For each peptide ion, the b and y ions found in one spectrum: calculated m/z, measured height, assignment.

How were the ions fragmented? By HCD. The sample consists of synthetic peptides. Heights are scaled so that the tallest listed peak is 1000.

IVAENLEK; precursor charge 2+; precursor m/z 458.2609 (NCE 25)
213.160 : 270 (b2), 276.155 : 20 (y2), 284.197 : 20 (b3), 401.719 : 20 (y7(2+))
503.282 : 30 (y4), 632.325 : 50 (y5), 703.362 : 1000 (y6), 802.430 : 190 (y7)

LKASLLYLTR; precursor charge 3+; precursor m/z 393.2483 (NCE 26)
175.119 : 100 (y1), 195.129 : 30 (y3(2+)), 242.186 : 30 (b2), 276.167 : 330 (y2)
276.661 : 80 (y4(2+)), 313.223 : 10 (b3), 389.251 : 700 (y3), 400.255 : 80 (b4)
513.340 : 310 (b5), 532.827 : 20 (y9(2+)), 552.314 : 1000 (y4), 626.424 : 170 (b6)
665.398 : 80 (y5), 789.487 : 40 (b7)

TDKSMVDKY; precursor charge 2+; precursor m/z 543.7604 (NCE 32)
182.081 : 630 (y1), 217.082 : 390 (b2), 310.176 : 780 (y2), 345.177 : 300 (b3)
425.203 : 550 (y3), 432.209 : 420 (b4), 435.723 : 560 (y7(2+)), 453.223 : 150 (b8(2+))
493.237 : 310 (y8(2+)), 524.271 : 320 (y4), 563.249 : 310 (b5), 655.312 : 350 (y5)
662.318 : 460 (b6), 742.344 : 1000 (y6), 777.345 : 540 (b7), 870.439 : 520 (y7)
905.440 : 170 (b8), 985.466 : 110 (y8)

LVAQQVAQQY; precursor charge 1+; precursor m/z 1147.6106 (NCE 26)
182.081 : 20 (y1), 213.160 : 70 (b2), 284.197 : 50 (b3), 310.140 : 100 (y2)
412.255 : 210 (b4), 438.198 : 100 (y3), 509.235 : 80 (y4), 540.314 : 700 (b5)
608.304 : 150 (y5), 639.382 : 1000 (b6), 710.420 : 610 (b7), 736.362 : 180 (y6)
838.478 : 610 (b8), 864.421 : 100 (y7), 935.458 : 110 (y8), 966.537 : 570 (b9)

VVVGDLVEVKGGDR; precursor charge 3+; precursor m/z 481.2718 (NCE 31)
175.119 : 120 (y1), 199.144 : 480 (b2), 298.213 : 20 (b3), 316.180 : 20 (y6(2+))
347.167 : 20 (y3), 380.701 : 40 (y7(2+)), 404.189 : 250 (y4), 430.235 : 120 (y8(2+))
486.777 : 180 (y9(2+)), 532.284 : 220 (y5), 544.291 : 120 (y10(2+)), 572.801 : 600 (y11(2+))
622.336 : 1000 (y12(2+)), 631.352 : 200 (y6), 671.870 : 90 (y13(2+)), 760.395 : 380 (y7)
859.463 : 170 (y8), 972.547 : 30 (y9), 1087.574 : 20 (y10), 1144.596 : 40 (y11)

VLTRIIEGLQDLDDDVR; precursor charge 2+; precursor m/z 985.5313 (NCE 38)
175.119 : 230 (y1), 213.160 : 70 (b2), 274.187 : 1000 (y2), 389.214 : 150 (y3)
470.309 : 90 (b4), 504.241 : 140 (y4), 583.393 : 20 (b5), 619.268 : 10 (y5)
696.477 : 20 (b6), 732.352 : 160 (y6), 825.519 : 100 (b7), 847.379 : 20 (y7)
882.541 : 40 (b8), 975.438 : 30 (y8), 995.625 : 50 (b9), 1123.683 : 20 (b10)
1145.543 : 90 (y10), 1238.710 : 170 (b11), 1274.586 : 50 (y11), 1387.670 : 40 (y12)
1466.821 : 70 (b13), 1500.754 : 20 (y13), 1581.848 : 40 (b14), 1696.875 : 70 (b15)

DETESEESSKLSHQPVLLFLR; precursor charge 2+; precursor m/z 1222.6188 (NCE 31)
175.119 : 210 (y1), 245.077 : 90 (b2), 288.203 : 90 (y2), 346.124 : 130 (b3)
435.271 : 200 (y3), 475.167 : 60 (b4), 548.355 : 150 (y4), 562.199 : 50 (b5)
661.440 : 140 (y5), 691.242 : 60 (b6), 725.948 : 70 (y12(2+)), 769.464 : 110 (y13(2+))
812.980 : 190 (y14(2+)), 820.284 : 90 (b7), 857.561 : 1000 (y7), 877.502 : 230 (y15(2+))
907.316 : 40 (b8), 942.023 : 100 (y16(2+)), 948.945 : 30 (b17(2+)), 985.619 : 450 (y8)
1050.060 : 60 (y18(2+)), 1100.584 : 220 (y19(2+)), 1122.443 : 40 (b10), 1122.678 : 310 (y9)
1165.105 : 280 (y20(2+)), 1209.710 : 500 (y10), 1235.527 : 150 (b11), 1322.559 : 20 (b12)
1322.794 : 260 (y11), 1450.889 : 70 (y12), 1459.618 : 60 (b13), 1587.677 : 40 (b14)

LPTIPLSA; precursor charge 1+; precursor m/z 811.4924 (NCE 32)
177.087 : 60 (y2), 211.144 : 650 (b2), 290.171 : 40 (y3), 312.192 : 990 (b3)
387.224 : 1000 (y4), 425.276 : 290 (b4), 500.308 : 110 (y5), 522.329 : 70 (b5)
635.413 : 50 (b6)

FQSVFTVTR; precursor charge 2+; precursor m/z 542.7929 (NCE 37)
175.119 : 180 (y1), 276.134 : 350 (b2), 276.167 : 80 (y2), 363.166 : 80 (b3)
375.235 : 90 (y3), 476.283 : 200 (y4), 623.351 : 410 (y5), 722.420 : 180 (y6)
809.452 : 1000 (y7), 937.510 : 40 (y8)